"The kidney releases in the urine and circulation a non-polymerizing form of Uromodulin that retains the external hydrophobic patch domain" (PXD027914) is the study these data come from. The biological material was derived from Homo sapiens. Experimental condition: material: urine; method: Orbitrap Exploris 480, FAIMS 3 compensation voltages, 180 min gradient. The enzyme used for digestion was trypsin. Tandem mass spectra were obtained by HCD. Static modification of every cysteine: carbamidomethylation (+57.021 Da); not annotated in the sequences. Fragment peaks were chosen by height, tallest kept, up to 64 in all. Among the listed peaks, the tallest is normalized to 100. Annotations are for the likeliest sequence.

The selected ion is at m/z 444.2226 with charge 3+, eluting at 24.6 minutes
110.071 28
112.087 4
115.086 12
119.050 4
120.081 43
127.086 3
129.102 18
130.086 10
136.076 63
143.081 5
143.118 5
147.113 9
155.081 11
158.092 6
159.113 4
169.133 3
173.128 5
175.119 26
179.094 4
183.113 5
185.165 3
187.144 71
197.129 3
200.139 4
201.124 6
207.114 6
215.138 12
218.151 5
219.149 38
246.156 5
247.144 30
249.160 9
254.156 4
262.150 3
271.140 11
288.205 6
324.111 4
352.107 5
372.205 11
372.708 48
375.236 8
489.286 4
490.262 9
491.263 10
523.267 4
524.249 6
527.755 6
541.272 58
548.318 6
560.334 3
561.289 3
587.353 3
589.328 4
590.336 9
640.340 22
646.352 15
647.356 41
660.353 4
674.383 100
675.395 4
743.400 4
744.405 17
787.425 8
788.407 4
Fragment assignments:
m/z 129.102: y1-H2O
m/z 130.086: y1-NH3
m/z 136.076: imm. Y
m/z 147.113: y1
m/z 159.113: y3^2
m/z 200.139: y2-H2O
m/z 201.124: y2-NH3
m/z 218.151: y2
m/z 249.160: a2
m/z 527.755: y9^2
m/z 560.334: y5
Proposed sequence: YIDSYEKDVAK - moderate